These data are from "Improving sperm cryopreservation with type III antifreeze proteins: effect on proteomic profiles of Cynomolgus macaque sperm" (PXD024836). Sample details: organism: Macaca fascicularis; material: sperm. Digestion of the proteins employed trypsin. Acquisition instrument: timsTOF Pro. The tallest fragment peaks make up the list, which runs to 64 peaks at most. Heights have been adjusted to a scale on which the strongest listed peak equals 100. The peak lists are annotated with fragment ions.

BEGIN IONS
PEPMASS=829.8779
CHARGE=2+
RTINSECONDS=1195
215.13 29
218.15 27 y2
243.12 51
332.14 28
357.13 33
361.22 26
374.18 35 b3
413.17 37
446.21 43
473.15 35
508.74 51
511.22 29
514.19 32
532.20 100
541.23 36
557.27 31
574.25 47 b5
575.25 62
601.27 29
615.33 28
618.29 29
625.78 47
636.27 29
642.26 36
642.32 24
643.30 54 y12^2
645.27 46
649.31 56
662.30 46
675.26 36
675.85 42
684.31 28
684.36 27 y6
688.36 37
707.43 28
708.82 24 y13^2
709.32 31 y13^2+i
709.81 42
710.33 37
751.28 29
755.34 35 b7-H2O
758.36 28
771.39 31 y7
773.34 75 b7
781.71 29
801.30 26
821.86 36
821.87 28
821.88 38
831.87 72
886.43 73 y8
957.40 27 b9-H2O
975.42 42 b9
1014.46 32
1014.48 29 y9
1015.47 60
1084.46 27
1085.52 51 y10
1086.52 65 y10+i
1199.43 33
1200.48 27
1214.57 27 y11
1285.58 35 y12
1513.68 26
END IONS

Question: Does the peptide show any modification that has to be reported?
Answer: Nope.

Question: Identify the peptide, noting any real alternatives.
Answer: LEMAEAQDSHTEVAK
Match probability: 99%